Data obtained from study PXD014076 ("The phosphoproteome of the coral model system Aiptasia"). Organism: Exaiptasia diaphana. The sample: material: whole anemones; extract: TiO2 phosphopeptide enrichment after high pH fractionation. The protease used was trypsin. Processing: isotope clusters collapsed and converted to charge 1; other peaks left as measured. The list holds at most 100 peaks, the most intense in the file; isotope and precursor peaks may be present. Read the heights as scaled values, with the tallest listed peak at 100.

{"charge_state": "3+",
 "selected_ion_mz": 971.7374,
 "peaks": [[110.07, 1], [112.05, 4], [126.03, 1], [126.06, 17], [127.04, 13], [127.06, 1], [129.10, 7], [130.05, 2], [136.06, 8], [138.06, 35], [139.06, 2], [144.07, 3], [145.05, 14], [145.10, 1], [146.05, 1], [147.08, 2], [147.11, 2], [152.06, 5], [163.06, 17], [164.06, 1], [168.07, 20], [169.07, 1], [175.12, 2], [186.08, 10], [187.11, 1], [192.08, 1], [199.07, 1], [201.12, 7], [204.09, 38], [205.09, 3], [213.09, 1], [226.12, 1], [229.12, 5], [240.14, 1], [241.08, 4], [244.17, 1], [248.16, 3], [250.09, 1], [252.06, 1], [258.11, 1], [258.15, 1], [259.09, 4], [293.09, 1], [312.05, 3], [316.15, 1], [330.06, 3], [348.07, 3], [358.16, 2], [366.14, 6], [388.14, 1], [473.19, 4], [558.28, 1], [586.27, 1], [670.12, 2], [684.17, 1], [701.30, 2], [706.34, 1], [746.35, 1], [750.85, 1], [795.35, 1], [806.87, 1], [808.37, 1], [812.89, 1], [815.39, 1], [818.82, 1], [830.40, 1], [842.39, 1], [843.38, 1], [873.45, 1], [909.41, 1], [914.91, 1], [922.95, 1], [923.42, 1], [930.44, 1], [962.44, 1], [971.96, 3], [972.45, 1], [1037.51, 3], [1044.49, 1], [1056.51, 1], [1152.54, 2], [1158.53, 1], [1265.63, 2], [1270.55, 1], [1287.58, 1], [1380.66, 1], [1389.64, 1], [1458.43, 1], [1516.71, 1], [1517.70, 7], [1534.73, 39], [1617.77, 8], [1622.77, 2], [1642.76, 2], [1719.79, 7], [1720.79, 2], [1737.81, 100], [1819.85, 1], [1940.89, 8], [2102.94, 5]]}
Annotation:
y1	147.11
y2	248.16
y6	706.34
b2	229.12
b3	358.16
b4	473.19
b5	586.27
b6	701.30
b8	930.44
b9	1044.49
b11	1287.58
y1-H2O	129.10
a2	201.12
a5	558.28
oxonium HexNAc fragment	138.06
oxonium HexNAc fragment	144.07
oxonium HexNAc-2H2O	168.07
oxonium HexNAc-H2O	186.08
oxonium HexNAc	204.09
oxonium HexHexNAc	366.14
Y0	1534.73
Y1	1737.81
Y2	1940.89
Y3	2102.94
oxonium HexNAc fragment isotope	139.06
oxonium HexNAc-2H2O isotope	169.07
oxonium HexNAc isotope	205.09
Candidate sequences:
1. DLEDLDKTNN[Glycan:HexNAc2Hex6]ETK | 90%
Mods: an N-glycan of composition HexNAc2Hex6 on N10
Chemical formula: C114H189N19O68
Monoisotopic mass: 2912.1915 Da
Precursor mass error: -0.4 ppm
Intensity explained: 64%
Cleavages seen: 10 of 12
From protein: Hypoxia up-regulated protein 1 (A0A913X5J7)
Protein's organism: Exaiptasia diaphana
Neutral mass: 2912.190 Da
Order not shown by the fragments: D1-L2, N10-E11